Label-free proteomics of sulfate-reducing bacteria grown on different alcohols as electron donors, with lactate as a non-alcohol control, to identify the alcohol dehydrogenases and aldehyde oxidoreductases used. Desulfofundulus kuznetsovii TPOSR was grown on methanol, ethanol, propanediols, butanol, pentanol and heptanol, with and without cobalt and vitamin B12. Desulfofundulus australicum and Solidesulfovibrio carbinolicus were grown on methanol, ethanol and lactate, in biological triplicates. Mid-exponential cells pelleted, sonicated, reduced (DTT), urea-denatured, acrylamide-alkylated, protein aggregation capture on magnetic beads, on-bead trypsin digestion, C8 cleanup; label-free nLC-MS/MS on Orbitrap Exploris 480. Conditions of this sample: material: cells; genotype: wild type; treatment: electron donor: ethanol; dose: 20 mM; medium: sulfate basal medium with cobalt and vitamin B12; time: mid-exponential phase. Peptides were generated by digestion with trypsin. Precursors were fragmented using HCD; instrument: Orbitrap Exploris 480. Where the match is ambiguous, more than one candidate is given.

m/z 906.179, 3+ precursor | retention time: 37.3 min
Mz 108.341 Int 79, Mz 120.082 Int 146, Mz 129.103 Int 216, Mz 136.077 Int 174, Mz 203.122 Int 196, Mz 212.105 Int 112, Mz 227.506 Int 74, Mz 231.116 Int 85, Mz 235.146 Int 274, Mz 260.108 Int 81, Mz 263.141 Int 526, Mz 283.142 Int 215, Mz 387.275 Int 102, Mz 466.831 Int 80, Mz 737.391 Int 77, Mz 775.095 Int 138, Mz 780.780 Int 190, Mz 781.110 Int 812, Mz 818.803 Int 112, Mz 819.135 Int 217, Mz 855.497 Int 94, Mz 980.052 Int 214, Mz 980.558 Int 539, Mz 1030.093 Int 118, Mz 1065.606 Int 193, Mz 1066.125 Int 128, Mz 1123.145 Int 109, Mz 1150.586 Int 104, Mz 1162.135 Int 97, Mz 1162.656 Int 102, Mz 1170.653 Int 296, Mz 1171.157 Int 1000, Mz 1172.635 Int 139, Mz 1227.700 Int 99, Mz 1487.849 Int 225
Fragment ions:
y3 387.275
y12 1487.849
y17^2+ 980.558
y18^2+ 1030.093
y19^2+ 1065.606
y21^2+ 1171.157
y21^3+ 781.110
y22^2+ 1227.700
y22^3+ 818.803
b2 263.141
y21-18^2+ 1162.135
y21-17^2+ 1162.656
a2 235.146
int PN 212.105
int PNA 283.142
immonium F 120.082
immonium Y 136.077
y22^3+ 13C 819.135
Candidates:
1. YVIPNAVGSLSKPFEQ[Deamidated]KELLDLVR (75%)
2. other (25%)
Observed mass: 2715.515 Da